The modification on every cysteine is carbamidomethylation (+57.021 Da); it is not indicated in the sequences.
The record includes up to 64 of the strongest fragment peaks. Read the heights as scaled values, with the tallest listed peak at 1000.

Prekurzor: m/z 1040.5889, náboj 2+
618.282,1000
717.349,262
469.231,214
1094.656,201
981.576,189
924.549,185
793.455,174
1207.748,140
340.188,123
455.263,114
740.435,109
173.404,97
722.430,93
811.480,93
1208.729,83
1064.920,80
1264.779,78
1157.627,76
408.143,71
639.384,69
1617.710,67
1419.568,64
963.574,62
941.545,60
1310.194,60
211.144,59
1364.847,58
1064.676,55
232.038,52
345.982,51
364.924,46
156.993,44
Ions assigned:
- 211.144: internal-PL
- 340.188: internal-PLE
- 408.143: y3
- 455.263: b5
- 469.231: internal-PLEE
- 618.282: y5
- 639.384: b7
- 717.349: y6
- 722.430: b8-18
- 740.435: b8
- 793.455: b9-18
- 811.480: b9
- 924.549: b10
- 963.574: b11-18
- 981.576: b11
- 1094.656: b12
- 1207.748: b13
- 1264.779: b14
Peptide: AAQLAIATALGLLGVVPLEEM 99%
Chemical formula: C94H162N22O28S
Calculated monoisotopic mass: 2079.1650 Da
Intensity explained: 78%
Backbone bonds with an ion: 12 of 20
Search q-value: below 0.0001
Protein: Arginine--tRNA ligase (argS, A0A0D8FYN6)
Residues: 520-540
Measured neutral mass: 2079.163 Da
Order not shown by the fragments: A1-A5, I6-A7, P17-L18, E19-M21

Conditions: The sample was prepared from Ferrimicrobium acidiphilum DSM 19497. The study asks which respiratory proteins let the acidophilic actinobacterium Ferrimicrobium acidiphilum oxidise extracellular ferrous iron, combining in situ absorbance kinetics on intact cells with genomic and proteomic analysis. For the proteome, a single cell pellet was digested and fractionated offline into 12 fractions, each analysed by LC-MS/MS. Proteolysis was carried out with trypsin. Acquisition: HCD on Orbitrap Fusion.